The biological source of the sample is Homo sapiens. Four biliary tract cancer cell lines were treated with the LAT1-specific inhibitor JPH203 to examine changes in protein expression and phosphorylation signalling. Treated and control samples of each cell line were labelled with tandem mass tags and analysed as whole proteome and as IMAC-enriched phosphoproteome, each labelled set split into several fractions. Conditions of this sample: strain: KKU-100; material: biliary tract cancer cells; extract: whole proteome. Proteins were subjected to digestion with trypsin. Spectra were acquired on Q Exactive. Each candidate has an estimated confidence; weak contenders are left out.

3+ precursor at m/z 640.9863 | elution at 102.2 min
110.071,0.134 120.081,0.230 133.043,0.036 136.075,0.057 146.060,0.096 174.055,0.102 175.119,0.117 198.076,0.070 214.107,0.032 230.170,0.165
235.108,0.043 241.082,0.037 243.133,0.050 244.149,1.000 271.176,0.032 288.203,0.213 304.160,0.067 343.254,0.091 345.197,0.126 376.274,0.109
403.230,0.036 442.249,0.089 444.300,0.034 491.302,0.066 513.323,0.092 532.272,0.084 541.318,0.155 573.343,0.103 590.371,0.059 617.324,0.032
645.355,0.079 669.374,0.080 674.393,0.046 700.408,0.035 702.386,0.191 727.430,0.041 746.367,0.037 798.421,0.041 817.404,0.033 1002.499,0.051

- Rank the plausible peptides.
  [+229.1629]-LTEELGC[+57.0215]DEIIDRE, high

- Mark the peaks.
  imm C(cam) = 133.043; cleaved tag = 230.170; y2 = 304.160; b1 = 343.254; b2 = 444.300; y4 = 532.272; b3 = 573.343; y5 = 645.355; a4 = 674.393; b4 = 702.386

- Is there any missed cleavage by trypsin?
  1 altogether: after R13.

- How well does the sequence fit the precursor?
  The deviation from the calculated m/z of 640.9856 is +1.1 ppm.